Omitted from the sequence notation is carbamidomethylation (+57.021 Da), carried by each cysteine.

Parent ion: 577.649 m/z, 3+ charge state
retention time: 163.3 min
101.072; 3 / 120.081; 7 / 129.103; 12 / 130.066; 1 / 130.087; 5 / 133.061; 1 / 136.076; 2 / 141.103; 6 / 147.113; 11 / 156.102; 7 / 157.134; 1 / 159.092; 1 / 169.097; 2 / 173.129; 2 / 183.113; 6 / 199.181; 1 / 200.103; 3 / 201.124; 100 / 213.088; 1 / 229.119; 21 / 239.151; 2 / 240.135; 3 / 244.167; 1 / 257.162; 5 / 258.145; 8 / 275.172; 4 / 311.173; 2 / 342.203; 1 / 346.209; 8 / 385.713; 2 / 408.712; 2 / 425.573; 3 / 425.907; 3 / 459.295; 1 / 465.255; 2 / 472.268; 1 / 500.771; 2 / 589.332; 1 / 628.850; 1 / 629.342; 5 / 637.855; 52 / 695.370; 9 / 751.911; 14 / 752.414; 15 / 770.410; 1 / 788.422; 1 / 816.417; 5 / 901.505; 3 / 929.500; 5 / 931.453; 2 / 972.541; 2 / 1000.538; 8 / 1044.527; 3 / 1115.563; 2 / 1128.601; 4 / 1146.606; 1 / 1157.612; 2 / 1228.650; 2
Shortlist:
  DIIDPAFRASWIAQK: confident
Mods: none | Formula: C80H123N21O22 | Share of listed intensity explained: 78% | Backbone bonds with an ion: 8 of 14 | Protein's organism: Homo sapiens | Neutral mass: 1729.925 Da
Peaks accounted for: a2 201.12; y11++ 637.86; b2 229.12; y13++ isotope 752.41; y13++ 751.91; y1-H2O 129.10; y1 147.11; y12++ 695.37; y2-NH3 258.15; y3 346.21; imm. F 120.08; internal-PA-CO 141.10; y2-H2O 257.16; y1-NH3 130.09; y11-NH3++ 629.34; y2 275.17; imm. Q 101.07; internal-AQ 200.10; internal-PA 169.10; y4 459.30; imm. W 159.09; internal-DP 213.09; y11-H2O++ 628.85; b3 342.20; internal-PAFR 472.27; y10++ 589.33

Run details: Source species: Homo sapiens. Experimental condition: method: Q Exactive, LC-MS/MS. Digested with trypsin. Peptides were fragmented with HCD.